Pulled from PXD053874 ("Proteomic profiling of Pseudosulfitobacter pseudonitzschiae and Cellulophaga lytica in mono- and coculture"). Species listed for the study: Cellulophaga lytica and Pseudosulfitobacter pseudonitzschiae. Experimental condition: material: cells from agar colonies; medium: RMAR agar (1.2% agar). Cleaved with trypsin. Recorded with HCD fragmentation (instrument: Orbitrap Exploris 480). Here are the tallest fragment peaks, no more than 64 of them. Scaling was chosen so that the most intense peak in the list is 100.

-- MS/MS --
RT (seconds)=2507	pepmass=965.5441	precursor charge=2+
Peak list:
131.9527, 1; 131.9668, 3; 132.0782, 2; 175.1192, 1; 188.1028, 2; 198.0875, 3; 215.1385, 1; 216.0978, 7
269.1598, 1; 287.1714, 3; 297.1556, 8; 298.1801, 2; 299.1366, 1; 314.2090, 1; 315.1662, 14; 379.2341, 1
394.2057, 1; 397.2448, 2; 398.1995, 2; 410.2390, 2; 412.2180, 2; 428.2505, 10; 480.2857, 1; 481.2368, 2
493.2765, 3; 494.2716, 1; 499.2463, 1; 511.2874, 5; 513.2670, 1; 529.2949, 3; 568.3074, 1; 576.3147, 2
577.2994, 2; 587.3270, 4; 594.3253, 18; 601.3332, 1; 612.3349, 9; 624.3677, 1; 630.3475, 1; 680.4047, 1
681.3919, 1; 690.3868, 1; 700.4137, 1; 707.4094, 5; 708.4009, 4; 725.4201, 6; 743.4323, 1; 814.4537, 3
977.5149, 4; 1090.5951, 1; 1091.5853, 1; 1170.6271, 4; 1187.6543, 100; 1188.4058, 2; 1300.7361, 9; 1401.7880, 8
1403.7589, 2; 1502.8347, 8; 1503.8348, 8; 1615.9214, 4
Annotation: 1187.6543 = y11, 594.3253 = y11++, 315.1662 = b3, 428.2505 = b4, 1300.7361 = y12, 612.3349 = b6-H2O, 1503.8348 = y14 13C, 1502.8347 = y14, 1401.7880 = y13, 297.1556 = b3-H2O, 216.0978 = b2, 725.4201 = b7-H2O, 511.2874 = b5-H2O, 587.3270 = y6, 977.5149 = y9, 1615.9214 = y15, 1170.6271 = y11-NH3, 198.0875 = b2-H2O, 287.1714 = a3, 529.2949 = b5, 814.4537 = y8, 410.2390 = b4-H2O, 188.1028 = a2, 700.4137 = y7, 630.3475 = b6, 314.2090 = int. TVL, 1090.5951 = y10, 215.1385 = int. LT, 601.3332 = int. PIYNI, 175.1192 = y1, 743.4323 = b7
Sequence: NTVLTTIPIYNIGGALNR
Estimated probability: 99%
Competing matches: none close
Precursor error: +2.7 ppm
Intensity explained: 82%
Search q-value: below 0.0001
Source protein: Peptidase M14 carboxypeptidase A (Celly_0567, F0RAK9)
Location: 129-146
Residues whose order the peaks leave open: N1-T2, G13-N17